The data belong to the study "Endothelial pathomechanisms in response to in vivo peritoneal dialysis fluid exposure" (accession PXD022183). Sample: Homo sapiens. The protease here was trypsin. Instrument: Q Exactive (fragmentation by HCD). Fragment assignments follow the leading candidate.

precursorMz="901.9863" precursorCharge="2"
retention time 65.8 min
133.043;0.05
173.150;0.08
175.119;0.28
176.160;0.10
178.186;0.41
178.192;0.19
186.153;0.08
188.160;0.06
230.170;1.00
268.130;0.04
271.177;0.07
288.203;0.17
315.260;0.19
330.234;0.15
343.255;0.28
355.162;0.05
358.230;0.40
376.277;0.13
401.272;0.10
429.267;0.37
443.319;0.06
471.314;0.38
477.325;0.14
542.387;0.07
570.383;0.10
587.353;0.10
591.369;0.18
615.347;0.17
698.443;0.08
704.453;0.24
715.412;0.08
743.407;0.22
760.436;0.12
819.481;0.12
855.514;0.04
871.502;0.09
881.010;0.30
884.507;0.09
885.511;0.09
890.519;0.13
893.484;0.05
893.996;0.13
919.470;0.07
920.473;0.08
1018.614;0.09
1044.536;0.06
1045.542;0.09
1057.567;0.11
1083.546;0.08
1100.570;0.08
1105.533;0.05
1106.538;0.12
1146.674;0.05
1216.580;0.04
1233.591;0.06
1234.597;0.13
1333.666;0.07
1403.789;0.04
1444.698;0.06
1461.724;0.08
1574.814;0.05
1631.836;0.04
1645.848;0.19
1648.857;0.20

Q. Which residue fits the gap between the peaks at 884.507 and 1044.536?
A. The separation is 160.029, consistent with cysteine (C) with carbamidomethylation at residue mass 160.031.

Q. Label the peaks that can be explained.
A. 175.119: y1 +R, 288.203: y2 +I, 919.470: y8, 1105.533: y10 +GE, 1233.591: y11 +Q, 343.255: b1 +[TMT6plex]-L, 471.314: b2 +Q, 570.383: b3 +V, 698.443: b4 +Q, 884.507: b6 +GE, 1044.536: b7 +C[Carbamidomethyl], 271.177: y2-NH3, 315.260: a1, 443.319: a2, 542.387: a3, 133.043: imm C(cam), 230.170: tag ion, 885.511: b6 13C

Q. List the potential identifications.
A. [TMT6plex]-LQVQGEC[Carbamidomethyl]PTSSVIR [0.99]

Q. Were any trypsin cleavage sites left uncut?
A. None.

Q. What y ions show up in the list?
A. y1, y2, y8, y10 and y11.

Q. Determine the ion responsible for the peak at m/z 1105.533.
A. The m/z 1105.533 peak is y10, meaning the last 10 residues (GECPTSSVIR), charge 1+.